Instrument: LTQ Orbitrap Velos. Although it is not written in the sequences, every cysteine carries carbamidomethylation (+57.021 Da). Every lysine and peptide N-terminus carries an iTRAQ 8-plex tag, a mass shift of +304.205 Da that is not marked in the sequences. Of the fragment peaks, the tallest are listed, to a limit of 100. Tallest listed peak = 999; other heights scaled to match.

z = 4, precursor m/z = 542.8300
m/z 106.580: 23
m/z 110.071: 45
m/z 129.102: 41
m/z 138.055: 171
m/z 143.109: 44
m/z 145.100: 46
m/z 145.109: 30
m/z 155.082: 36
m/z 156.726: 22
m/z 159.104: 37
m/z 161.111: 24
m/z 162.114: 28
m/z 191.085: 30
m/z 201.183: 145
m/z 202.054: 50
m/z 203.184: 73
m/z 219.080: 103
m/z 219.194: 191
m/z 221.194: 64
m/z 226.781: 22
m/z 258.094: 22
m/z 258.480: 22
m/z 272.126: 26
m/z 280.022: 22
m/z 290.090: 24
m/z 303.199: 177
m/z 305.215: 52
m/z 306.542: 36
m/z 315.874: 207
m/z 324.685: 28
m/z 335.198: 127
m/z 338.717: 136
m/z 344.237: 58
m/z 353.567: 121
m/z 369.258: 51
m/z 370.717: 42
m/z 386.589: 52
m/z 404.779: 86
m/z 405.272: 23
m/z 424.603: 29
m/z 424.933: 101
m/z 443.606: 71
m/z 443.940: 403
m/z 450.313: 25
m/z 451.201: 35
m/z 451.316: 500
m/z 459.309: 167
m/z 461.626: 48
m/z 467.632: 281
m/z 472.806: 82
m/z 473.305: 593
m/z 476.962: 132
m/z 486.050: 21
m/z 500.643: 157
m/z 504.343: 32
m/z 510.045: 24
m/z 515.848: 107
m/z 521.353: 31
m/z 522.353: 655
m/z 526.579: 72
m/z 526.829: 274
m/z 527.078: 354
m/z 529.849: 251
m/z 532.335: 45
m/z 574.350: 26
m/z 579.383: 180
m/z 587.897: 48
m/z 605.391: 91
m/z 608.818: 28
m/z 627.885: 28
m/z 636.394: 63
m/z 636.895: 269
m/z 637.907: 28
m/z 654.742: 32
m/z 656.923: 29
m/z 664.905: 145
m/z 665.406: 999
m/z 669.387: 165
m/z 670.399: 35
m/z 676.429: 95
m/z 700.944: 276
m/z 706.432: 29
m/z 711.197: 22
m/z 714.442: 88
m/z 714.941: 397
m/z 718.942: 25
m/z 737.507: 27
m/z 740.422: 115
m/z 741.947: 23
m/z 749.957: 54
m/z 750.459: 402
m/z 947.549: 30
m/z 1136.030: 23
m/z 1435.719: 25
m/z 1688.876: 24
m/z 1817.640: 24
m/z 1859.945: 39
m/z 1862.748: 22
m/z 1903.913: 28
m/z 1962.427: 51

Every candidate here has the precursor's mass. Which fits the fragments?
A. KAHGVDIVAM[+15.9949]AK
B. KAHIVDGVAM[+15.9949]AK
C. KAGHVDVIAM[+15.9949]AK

Answer: B

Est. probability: 99%
Labelled peaks:
y1 451.32
y2 522.35
y3 669.39
y3(2+) 335.20
y4 740.42
y4(2+) 370.72
b1 737.51
b1(2+) 369.26
b2(2+) 404.78
b3(2+) 473.31
b3(3+) 315.87
b4(2+) 529.85
b4(3+) 353.57
b5(2+) 579.38
b5(3+) 386.59
b6(2+) 636.90
b6(3+) 424.93
b7(2+) 665.41
b7(3+) 443.94
b8(2+) 714.94
b8(3+) 476.96
b9(2+) 750.46
b9(3+) 500.64
y2-H2O 504.34
y3-CH4SO 605.39
y3-CH4SO(2+) 303.20
y4-CH4SO 676.43
y4-CH4SO(2+) 338.72
y7-CH4SO 947.55
b6-H2O(2+) 627.89
b8-NH3(2+) 706.43
b9-NH3(2+) 741.95
parent-CH4SO(4+) 526.83
AM[+15.9949]-CO internal 191.09
AM[+15.9949] internal 219.08
VDG internal 272.13
immonium H 110.07
intact tag 305.22
parent-CH4SO(4+) iso1 527.08
y3 iso1 670.40